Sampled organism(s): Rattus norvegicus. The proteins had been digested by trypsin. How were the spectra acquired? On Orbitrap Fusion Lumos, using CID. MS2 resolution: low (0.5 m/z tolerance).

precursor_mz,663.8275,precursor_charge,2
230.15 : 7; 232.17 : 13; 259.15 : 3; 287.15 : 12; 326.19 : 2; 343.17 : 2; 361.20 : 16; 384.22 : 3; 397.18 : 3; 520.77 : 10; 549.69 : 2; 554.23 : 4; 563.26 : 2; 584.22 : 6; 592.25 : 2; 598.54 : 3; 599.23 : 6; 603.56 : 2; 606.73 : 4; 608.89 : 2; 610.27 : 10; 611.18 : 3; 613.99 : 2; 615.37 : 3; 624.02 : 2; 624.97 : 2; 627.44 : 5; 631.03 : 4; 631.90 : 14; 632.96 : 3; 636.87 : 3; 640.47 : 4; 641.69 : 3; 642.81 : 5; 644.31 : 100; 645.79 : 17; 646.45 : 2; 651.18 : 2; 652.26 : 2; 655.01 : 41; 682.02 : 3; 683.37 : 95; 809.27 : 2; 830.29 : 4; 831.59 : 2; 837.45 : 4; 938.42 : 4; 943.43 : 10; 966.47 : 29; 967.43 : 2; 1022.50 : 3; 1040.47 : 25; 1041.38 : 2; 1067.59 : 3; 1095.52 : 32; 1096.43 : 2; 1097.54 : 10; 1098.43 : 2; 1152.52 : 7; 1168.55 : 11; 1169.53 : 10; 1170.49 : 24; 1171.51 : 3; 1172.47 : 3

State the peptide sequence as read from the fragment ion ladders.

Charge 2+ and m/z 663.8275 put the neutral mass of the precursor at 1325.640 Da.

y ions: C-terminus first, starting mass water plus a proton (19.018):
y2 232.17: +213.15 = possibly G + R, or N + V (order not shown)
y3 361.20: +129.03 = E
y? 644.31: +283.11 = possibly P + W (order not shown)
y? 830.29: +185.98 = possibly W, or A + D, or E + G, or S + V (order not shown)
y? 943.43: +113.14 = perhaps L/I
y? 1040.47: +97.04 = P
What is left from the last y ion to MH+: 286.18 = G with the terminal +229.16

b ladder, read from the N-terminal end, beginning with a proton (1.007):
b1 287.15: +286.14 = G with the terminal +229.16
b2 384.22: +97.07 = P
b4 554.23: +170.01 = possibly A + V, or G + L/I (order not shown)
b5 683.37: +129.14 = E
b7 837.45: +154.08 = possibly G + P (order not shown)
b8 966.47: +129.02 = E
b9 1095.52: +129.05 = E
b10 1152.52: +57.00 = G
Going from the last b ion to the whole peptide (MH+ minus water): 156.12 = R

From b 554.23, y 830.29 and the neutral mass: 56.87 = G

Together the steps give (tmt)-GP<113.14>GE<154.08>EEGR, with each open stretch written as its mass.

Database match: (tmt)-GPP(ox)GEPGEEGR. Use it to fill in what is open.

Gap 113.14 -> P(ox) (113.048)
Gap 154.08 -> PG (154.074)
Total: 1325.641 Da calculated, 1325.640 Da from the precursor.

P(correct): 90%
Annotation:
mz,ion
232.17,y2
361.20,y3
644.31,y6
830.29,y8
943.43,y9
1040.47,y10
520.77,y10^2
287.15,b1
384.22,b2
554.23,b4
683.37,b5
837.45,b7
966.47,b8
1095.52,b9
1152.52,b10
343.17,y3-H2O
1022.50,y10-H2O
259.15,a1
1067.59,a9
655.01,prec-H2O^2
967.43,b8 iso1
1041.38,y10 iso1
1096.43,b9 iso1